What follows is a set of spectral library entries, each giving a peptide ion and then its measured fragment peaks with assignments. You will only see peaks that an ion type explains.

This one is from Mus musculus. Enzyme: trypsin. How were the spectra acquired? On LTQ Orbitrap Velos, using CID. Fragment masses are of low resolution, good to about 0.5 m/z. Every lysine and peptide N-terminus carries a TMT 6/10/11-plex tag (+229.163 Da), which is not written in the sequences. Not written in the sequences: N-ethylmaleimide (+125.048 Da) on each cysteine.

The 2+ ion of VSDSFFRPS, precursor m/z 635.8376
329.3 : 10% [b1]
416.3 : 3% [b2]
489.2 : 3% [y4-NH3]
513.3 : 3% [b3-H2O]
531.3 : 87% [b3]
532.3 : 5% [b3+i]
534.9 : 100% [b7(2+)]
583.3 : 14% [b8(2+)]
618.2 : 13% [b4]
626.9 : 35% [precursor-H2O(2+)]
653.2 : 10% [y5]
722.3 : 5% [y6-H2O]
723.4 : 3% [y6-H2O+i]
740.3 : 91% [y6]
741.4 : 7% [y6+i]
765.3 : 17% [b5]
855.4 : 9% [y7]
884.4 : 4% [a6]
912.5 : 12% [b6]
913.5 : 4% [b6+i]
942.4 : 26% [y8]
1051.5 : 17% [b7-NH3]
Reliability: 0.99

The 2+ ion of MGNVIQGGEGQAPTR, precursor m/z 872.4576
361.2 : 14% [b1]
373.2 : 18% [y3]
444.3 : 10% [y4]
532.2 : 41% [b3]
629.3 : 75% [y6]
631.3 : 76% [b4]
716.4 : 12% [a5]
744.4 : 54% [b5]
758.4 : 10% [y7]
815.4 : 10% [y8]
844.4 : 11% [a6]
864.2 : 100% [precursor-NH3(2+)]
983.5 : 22% [y10-NH3]
986.5 : 11% [b8]
1000.4 : 51% [y10]
1113.4 : 43% [y11]
1212.7 : 12% [y12]
1300.6 : 13% [b11]
1371.7 : 15% [b12]
1383.6 : 24% [y14]
Reliability: 0.99

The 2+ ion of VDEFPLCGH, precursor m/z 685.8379
213.0 : 10% [y2]
441.2 : 35% [y3]
444.3 : 32% [b2]
554.1 : 6% [y4]
573.3 : 34% [b3]
651.3 : 50% [y5]
652.4 : 8% [y5+i]
676.9 : 30% [precursor-H2O(2+)]
720.4 : 72% [b4]
721.3 : 9% [b4+i]
798.3 : 19% [y6]
817.4 : 12% [b5]
818.3 : 8% [b5+i]
902.4 : 12% [a6]
909.4 : 6% [y7-H2O]
927.4 : 12% [y7]
930.5 : 85% [b6]
931.4 : 9% [b6+i]
1042.4 : 8% [y8]
1158.5 : 63% [b7]
1215.5 : 100% [b8]
1216.5 : 17% [b8+i]
Reliability: 0.99